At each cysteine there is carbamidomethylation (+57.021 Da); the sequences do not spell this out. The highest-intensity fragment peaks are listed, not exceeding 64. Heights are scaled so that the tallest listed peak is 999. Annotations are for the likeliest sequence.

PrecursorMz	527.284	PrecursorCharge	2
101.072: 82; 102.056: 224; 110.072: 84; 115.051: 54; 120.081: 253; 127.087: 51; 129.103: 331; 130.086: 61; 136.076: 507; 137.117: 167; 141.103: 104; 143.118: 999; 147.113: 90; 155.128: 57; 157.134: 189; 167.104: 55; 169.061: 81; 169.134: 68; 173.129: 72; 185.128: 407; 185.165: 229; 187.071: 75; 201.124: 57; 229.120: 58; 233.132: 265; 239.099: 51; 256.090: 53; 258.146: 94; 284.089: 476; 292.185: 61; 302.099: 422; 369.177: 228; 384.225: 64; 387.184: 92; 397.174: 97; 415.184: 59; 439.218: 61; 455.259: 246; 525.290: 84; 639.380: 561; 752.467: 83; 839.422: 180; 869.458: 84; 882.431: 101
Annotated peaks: 185.128 (y1 +R[+10.0083]), 384.225 (y3 +QA), 455.259 (y4 +A), 639.380 (y6 +IA), 752.467 (y7 +L), 187.071 (b2 +EG), 302.099 (b3 +D), 415.184 (b4 +L), 169.061 (b2-H2O), 284.089 (b3-H2O), 397.174 (b4-H2O), 102.056 (a1), 101.072 (Imm-Q)
Possible sequences:
* EGDLIAAQAR[+10.0083] | almost certain, 99%
Monoisotopic mass: 1052.5490 Da
Matched intensity: 37%
Backbone bonds with an ion: 6 of 9
Protein: Prelamin-A/C (LMNA, P02545)
Protein positions: 124-133
Measured neutral mass: 1052.553 Da

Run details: The sample: organism: Homo sapiens; hepatitis C virus; strain: Huh7.5; material: cell lysate streptavidin pull-down; extract: biotinylated proteins, streptavidin enrichment, in-gel trypsin digest. Proteolytic enzyme: trypsin. Acquisition details: instrument Q Exactive, fragmentation HCD.